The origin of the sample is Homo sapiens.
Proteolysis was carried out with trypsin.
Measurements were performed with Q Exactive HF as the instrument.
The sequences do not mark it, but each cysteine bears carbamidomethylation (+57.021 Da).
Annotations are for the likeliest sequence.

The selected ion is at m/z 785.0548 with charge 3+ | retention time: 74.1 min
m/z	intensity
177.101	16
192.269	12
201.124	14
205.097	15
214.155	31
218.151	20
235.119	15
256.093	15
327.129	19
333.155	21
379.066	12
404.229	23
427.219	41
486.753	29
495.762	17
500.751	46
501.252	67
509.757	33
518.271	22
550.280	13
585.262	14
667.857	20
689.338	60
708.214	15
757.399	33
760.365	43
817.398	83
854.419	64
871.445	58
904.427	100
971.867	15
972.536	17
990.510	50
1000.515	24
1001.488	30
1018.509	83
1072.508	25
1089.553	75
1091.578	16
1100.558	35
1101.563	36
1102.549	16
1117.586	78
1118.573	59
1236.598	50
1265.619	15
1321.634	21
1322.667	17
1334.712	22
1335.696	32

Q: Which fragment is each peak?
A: 218.15 (y2); 404.23 (y3); 518.27 (y4); 689.34 (y6); 760.37 (y7); 817.40 (y8); 904.43 (y9); 757.40 (b6); 871.45 (b7); 1018.51 (b8); 509.76 (b8++); 1117.59 (b9); 201.12 (y2-NH3); 501.25 (y4-NH3); 854.42 (b7-NH3); 427.22 (b7-H2O++); 1000.52 (b8-H2O); 1001.49 (b8-NH3); 500.75 (b8-H2O++); 1100.56 (b9-NH3); 550.28 (b9-H2O++); 214.16 (a2); 990.51 (a8); 177.10 (FG-CO internal); 205.10 (FG internal); 327.13 (PDN internal); 333.16 (FGQ internal); 1101.56 (b9-NH3 isotope)

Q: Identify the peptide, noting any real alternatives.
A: QIFRPDNFVFGQSGAGNNWAK (confidence 0.99)

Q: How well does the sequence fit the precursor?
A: Calculated m/z: 785.0539; error: +1.1 ppm.

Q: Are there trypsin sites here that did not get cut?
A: No site was missed.